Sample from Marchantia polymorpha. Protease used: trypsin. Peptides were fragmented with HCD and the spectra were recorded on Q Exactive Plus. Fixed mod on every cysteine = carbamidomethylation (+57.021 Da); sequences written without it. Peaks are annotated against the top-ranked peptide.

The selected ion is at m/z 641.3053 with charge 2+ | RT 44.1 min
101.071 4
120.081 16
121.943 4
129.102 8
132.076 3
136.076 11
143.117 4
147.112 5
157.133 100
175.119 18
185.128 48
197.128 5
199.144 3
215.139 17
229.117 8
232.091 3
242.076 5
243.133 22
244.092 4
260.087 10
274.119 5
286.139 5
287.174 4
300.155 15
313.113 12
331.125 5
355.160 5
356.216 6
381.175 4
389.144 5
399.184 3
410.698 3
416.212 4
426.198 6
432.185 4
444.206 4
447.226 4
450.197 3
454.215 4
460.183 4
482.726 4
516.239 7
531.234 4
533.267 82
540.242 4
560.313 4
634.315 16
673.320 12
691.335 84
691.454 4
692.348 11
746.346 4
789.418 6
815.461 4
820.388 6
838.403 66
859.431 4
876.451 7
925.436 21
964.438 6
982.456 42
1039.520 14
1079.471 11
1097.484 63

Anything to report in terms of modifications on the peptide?
No reportable modification.

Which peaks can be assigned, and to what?
175.119 -> y1, 533.267 -> y5, 634.315 -> y6, 691.335 -> y7, 838.403 -> y8, 925.436 -> y9, 982.456 -> y10, 1097.484 -> y11, 185.128 -> b2, 300.155 -> b3, 444.206 -> b5, 516.239 -> y5-NH3, 673.320 -> y7-H2O, 820.388 -> y8-H2O, 410.698 -> y8-H2O++, 454.215 -> y9-H2O++, 964.438 -> y10-H2O, 482.726 -> y10-H2O++, 1079.471 -> y11-H2O, 540.242 -> y11-H2O++, 426.198 -> b5-H2O, 157.133 -> a2, 416.212 -> a5, 229.117 -> internal LD, 242.076 -> internal DGS-H2O, 260.087 -> internal DGS, 286.139 -> internal LDG, 120.081 -> F immonium

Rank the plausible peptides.
ALDGSFGTPSSSR (99%)
Another precursor seems to contribute: IEYSTQLNASR (2+), giving 243.133 -> b2, 560.313 -> y5, 789.418 -> y7, 876.451 -> y8, 1039.520 -> y9